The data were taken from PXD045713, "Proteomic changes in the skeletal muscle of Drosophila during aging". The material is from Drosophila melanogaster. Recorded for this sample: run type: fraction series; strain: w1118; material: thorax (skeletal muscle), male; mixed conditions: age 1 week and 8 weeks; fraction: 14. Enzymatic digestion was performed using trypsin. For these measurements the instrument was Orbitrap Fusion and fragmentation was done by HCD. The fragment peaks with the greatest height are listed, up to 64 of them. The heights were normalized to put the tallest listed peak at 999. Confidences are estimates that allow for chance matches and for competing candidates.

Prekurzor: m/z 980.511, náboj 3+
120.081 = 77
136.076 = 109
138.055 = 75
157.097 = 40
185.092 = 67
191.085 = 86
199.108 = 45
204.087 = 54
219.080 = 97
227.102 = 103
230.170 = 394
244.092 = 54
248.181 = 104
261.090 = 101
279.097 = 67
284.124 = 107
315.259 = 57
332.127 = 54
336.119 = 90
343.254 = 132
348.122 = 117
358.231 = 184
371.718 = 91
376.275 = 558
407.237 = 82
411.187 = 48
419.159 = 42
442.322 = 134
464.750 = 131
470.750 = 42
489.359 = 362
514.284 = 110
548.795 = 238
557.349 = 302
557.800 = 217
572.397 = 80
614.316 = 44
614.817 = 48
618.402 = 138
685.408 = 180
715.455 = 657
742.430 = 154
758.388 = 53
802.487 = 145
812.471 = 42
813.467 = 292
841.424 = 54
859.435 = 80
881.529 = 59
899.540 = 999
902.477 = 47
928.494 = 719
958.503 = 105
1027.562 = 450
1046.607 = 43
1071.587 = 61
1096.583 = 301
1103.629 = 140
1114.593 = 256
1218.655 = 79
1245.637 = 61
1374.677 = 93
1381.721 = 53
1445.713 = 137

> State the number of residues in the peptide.
A total of 23 residues.

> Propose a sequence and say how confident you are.
[+229.1629]-IVDQGADVSMEAIYDGFPSPEIK[+229.1629] - very high

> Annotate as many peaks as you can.
120.081 [imm(F)], 136.076 [imm(Y)], 157.097 [internal PS-CO], 185.092 [internal PS], 191.085 [internal SM-CO], 199.108 [internal PE-CO], 219.080 [internal SM], 227.102 [internal PE], 230.170 [intact tag], 244.092 [internal DQ], 261.090 [internal ME], 279.097 [internal YD], 315.259 [a(1)], 332.127 [internal MEA], 336.119 [internal YDG], 343.254 [b(1)], 348.122 [internal SME], 358.231 [y(4)++], 376.275 [y(1)], 411.187 [internal PSPE], 419.159 [internal SMEA], 442.322 [b(2)], 489.359 [y(2)], 557.349 [b(3)], 618.402 [y(3)], 685.408 [b(4)], 715.455 [y(4)], 742.430 [b(5)], 802.487 [y(5)], 813.467 [b(6)], 881.529 [y(6)-H2O], 899.540 [y(6)], 928.494 [b(7)], 1027.562 [b(8)], 1046.607 [y(7)], 1096.583 [b(9)-H2O], 1103.629 [y(8)], 1114.593 [b(9)], 1218.655 [y(9)], 1245.637 [b(10)], 1374.677 [b(11)], 1381.721 [y(10)], 1445.713 [b(12)]

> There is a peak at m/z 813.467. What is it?
You are looking at b(6) at m/z 813.467, which corresponds to the first 6 residues (IVDQGA), charge 1+.

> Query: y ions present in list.
y1, y2, y3, y4, y5, y6, y7, y8, y9 and y10.